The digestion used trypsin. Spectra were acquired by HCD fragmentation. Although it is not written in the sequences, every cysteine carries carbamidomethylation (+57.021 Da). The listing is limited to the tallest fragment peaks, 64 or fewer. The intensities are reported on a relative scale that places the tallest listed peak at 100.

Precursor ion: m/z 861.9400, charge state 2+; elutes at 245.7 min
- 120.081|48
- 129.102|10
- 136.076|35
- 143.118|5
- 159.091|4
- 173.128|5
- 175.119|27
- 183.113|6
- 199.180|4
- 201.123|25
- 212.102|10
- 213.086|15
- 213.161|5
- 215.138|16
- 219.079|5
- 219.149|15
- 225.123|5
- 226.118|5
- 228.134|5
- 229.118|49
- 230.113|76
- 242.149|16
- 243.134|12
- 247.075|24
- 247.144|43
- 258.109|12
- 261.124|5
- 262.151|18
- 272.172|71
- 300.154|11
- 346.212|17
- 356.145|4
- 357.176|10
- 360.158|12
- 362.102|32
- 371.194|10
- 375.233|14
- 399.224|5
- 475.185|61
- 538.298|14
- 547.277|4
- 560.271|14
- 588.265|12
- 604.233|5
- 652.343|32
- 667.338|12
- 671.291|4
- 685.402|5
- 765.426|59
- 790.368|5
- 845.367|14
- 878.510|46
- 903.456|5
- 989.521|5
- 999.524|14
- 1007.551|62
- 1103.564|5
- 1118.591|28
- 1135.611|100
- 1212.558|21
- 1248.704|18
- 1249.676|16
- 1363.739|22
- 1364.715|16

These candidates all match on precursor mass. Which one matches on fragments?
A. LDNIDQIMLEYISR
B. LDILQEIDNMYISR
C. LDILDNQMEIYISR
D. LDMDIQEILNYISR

D, peptide LDMDIQEILNYISR. b and y ions matched to peaks: 6 for A, 5 for B, 5 for C and 15 for D.

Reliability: confident, 99%
Fragment annotation: imm(Y) 136.076; y1 175.119; a2 201.123; int(EI-CO) 215.138; int(DM-CO) 219.079; int(EI-H2O) 225.123; int(LN) 228.134; b2 229.118; int(QE-CO) 230.113; int(IQ) 242.149; int(EI) 243.134; int(DM) 247.075; int(QE) 258.109; y2 262.151; int(DIQ) 357.176; b3 360.158; int(DMD) 362.102; int(IQE) 371.194; y3 375.233; b4 475.185; y4 538.298; a5 560.271; b5 588.265; y5 652.343; y6 765.426; b7 845.367; y7 878.510; y8 1007.551; y9-NH3 1118.591; y9 1135.611; y10 1248.704